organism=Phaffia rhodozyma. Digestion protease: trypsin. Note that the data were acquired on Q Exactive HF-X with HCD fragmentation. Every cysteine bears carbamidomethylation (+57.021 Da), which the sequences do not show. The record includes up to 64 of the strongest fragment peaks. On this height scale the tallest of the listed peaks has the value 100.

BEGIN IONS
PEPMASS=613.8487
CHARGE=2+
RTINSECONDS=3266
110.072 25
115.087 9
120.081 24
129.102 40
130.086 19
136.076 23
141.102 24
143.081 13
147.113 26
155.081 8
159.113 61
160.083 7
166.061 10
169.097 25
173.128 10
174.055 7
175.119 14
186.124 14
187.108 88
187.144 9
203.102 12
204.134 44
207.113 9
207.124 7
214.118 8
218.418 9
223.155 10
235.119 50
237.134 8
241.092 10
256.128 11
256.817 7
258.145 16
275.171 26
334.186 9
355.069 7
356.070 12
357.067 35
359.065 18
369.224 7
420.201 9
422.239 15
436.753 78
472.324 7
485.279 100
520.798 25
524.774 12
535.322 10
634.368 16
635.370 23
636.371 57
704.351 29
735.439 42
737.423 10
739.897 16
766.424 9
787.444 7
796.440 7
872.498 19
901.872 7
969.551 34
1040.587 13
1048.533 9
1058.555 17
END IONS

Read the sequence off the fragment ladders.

The precursor has m/z 613.8487 and charge 2+, which gives a neutral mass of 1225.683 Da.

Stepping through the y ions from the C-terminus, beginning from water plus a proton (19.018):
y1 147.113: +128.095 = K
y2 204.134: +57.021 = G
y3 275.171: +71.037 = A
y4 422.239: +147.068 = F
y5 535.322: +113.083 = L/I
y6 636.371: +101.049 = T
y7 735.439: +99.068 = V
y8 872.498: +137.059 = H
y9 969.551: +97.053 = P
y10 1040.587: +71.036 = A
Delta mass, final y ion to intact peptide (MH+): 186.10 = a gap that may be S + V (this step gives no order)

Start at 1.007 (a proton) and follow the b series from the N-terminus:
b2 187.108: +186.101 = a gap that may be S + V (this step gives no order)
b3 258.145: +71.037 = A

These singly charged ions give only part of the sequence: {186.101}APHVTLFAGK. Leu and Ile weigh the same, so both are written L.

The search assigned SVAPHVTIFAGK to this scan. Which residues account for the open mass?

SV accounts for the 186.101 gap (calc. 186.100).
Total: 1225.682 Da calculated, 1225.683 Da from the precursor.

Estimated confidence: 0.99
Peak labels: 110.072 immonium H; 120.081 immonium F; 129.102 y1-18; 130.086 y1-17; 147.113 y1; 159.113 a2; 169.097 b2-18; 186.124 y2-18; 187.108 b2; 204.134 y2; 207.124 internal PH-28; 235.119 internal PH; 237.134 internal HV; 258.145 b3; 275.171 y3; 334.186 internal PHV; 422.239 y4; 436.753 y8^2+; 485.279 y9^2+; 520.798 y10^2+; 535.322 y5; 636.371 y6; 735.439 y7; 787.444 b8-18; 872.498 y8; 969.551 y9; 1040.587 y10